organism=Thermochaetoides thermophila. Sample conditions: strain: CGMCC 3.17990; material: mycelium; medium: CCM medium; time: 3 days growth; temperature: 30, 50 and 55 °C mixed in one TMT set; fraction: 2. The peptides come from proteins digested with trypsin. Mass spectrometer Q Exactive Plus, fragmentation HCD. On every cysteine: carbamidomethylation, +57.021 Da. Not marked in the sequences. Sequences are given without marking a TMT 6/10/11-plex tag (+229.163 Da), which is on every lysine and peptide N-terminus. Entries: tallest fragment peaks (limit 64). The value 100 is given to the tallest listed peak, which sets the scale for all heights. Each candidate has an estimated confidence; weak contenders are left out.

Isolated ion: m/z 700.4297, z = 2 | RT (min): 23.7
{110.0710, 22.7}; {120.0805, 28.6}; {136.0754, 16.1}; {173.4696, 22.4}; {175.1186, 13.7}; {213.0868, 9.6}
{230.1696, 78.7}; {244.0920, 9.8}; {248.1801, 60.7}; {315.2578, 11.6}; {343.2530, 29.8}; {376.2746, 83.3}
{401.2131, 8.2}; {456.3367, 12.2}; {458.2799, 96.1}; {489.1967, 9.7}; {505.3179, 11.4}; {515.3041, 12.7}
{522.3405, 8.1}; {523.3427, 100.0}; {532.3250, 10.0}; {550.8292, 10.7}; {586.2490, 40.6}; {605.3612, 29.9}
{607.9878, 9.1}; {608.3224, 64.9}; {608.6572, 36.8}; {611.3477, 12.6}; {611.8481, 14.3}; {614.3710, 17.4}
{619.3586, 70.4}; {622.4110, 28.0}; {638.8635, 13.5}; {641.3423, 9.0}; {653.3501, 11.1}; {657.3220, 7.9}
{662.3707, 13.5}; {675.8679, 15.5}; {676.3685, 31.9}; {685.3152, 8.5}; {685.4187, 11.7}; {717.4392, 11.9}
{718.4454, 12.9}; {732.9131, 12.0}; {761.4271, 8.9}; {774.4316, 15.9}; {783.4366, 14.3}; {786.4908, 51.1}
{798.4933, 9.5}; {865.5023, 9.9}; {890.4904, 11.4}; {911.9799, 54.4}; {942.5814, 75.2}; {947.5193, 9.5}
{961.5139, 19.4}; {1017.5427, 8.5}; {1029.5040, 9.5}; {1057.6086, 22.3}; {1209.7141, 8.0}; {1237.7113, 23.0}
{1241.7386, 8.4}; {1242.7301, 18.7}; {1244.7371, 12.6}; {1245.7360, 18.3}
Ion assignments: y1 +K at 376.2746 | y2 +E at 505.3179 | y5 +PAL at 786.4908 | y7 +GV at 942.5814 | y8 +N[Deamidated] at 1057.6086 | b1 +L at 343.2530 | b2 +N[Deamidated] at 458.2799 | b3 +G at 515.3041 | b4 +V at 614.3710 | a1 at 315.2578 | cleaved tag at 230.1696
Peptide call: LN[Deamidated]GVPALEK [0.99]
PTMs: deamidation on N2
Chemical formula: C58[13C]8H112N12[15N]2O18
Theoretical neutral mass: 1398.8488 Da
Intensity explained: 31%
Bonds covered: 6 of 8
Taxon: Chaetomium thermophilum
Observed mass: 1398.845 Da